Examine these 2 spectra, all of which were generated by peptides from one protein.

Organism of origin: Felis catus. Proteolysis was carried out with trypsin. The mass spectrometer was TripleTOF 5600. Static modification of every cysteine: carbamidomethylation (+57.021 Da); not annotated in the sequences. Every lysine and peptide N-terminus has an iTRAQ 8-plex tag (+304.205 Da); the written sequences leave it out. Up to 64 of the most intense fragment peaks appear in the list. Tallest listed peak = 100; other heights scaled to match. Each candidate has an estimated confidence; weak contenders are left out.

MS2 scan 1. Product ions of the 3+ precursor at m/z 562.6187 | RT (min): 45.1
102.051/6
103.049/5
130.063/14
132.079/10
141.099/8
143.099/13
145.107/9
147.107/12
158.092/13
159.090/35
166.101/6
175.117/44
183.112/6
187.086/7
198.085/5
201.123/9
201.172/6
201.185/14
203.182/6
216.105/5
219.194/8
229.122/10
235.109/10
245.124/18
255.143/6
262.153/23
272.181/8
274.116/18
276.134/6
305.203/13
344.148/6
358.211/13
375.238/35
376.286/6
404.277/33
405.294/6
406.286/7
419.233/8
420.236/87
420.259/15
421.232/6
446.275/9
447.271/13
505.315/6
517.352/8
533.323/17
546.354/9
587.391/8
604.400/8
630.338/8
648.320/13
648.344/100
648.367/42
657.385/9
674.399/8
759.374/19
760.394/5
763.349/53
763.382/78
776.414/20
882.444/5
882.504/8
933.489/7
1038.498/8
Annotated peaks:
* 175.117 = y1+ +R
* 262.153 = y2+ +S
* 375.238 = y3+ +L
* 776.414 = y6+ +QSW
* 420.236 = b1+ +D
* 533.323 = b2+ +L
* 648.344 = b3+ +D
* 763.382 = b4+ +D
* 1038.498 = b6+ +FQ
* 158.092 = y1-NH3+
* 245.124 = y2-NH3+
* 358.211 = y3-NH3+
* 759.374 = y6-NH3+
* 630.338 = b3-H2O+
* 183.112 = int. LS-H2O
* 201.123 = int. LS
* 274.116 = int. SW
* 276.134 = int. FQ
* 159.090 = imm(W)
Proposed sequence: DLDDFQSWLSR 99%

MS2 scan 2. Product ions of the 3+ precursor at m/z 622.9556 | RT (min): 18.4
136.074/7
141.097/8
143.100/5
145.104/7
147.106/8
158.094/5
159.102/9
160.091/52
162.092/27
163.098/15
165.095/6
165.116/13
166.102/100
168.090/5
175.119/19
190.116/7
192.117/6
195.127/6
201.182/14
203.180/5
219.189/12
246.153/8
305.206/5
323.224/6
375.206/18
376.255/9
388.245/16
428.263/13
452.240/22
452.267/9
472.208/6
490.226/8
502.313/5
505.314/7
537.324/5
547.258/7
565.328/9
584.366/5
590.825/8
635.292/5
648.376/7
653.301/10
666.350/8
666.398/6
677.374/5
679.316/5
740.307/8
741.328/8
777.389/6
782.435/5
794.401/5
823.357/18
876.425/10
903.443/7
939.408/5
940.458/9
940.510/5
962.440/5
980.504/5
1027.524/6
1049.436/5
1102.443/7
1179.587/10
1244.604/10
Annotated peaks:
* 175.119 = y1+ +R
* 246.153 = y2+ +A
* 375.206 = y3+ +E
* 490.226 = y4+ +D
* 653.301 = y5+ +Y
* 740.307 = y6+ +S
* 452.240 = b1+ +M(ox)
* 565.328 = b2+ +L
* 980.504 = b6+
* 158.094 = y1-NH3+
* 472.208 = y4-H2O+
* 823.357 = y7-CH4SO+
* 648.376 = b3-H2O+
* 136.074 = imm(Y)
Proposed sequence: M(ox)LTAQDM(ox)SYDEAR 99%

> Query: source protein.
Spectrin beta chain (SPTBN1, A0ABI7VQT8).